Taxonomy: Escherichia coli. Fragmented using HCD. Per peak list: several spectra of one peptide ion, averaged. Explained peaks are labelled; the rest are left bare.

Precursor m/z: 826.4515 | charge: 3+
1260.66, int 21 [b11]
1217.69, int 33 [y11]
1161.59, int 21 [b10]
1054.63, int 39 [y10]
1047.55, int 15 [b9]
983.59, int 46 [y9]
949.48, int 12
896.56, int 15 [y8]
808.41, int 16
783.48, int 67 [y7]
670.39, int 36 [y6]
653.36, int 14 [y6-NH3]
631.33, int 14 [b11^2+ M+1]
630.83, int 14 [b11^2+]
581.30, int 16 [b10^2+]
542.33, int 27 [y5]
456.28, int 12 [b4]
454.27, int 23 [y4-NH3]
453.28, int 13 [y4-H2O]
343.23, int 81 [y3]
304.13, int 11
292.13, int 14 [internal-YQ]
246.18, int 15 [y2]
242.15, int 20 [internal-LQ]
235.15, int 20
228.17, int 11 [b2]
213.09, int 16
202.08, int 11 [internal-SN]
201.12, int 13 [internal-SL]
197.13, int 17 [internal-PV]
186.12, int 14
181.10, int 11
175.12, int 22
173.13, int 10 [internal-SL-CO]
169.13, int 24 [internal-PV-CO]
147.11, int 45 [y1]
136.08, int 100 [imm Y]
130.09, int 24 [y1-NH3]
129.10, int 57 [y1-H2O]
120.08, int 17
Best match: VKEVYQSNVNVYASLLQAQPVK 0.99
PTMs: none
Calculated monoisotopic mass: 2476.3326 Da
Share of listed intensity explained: 86%
Bonds covered: 14 of 21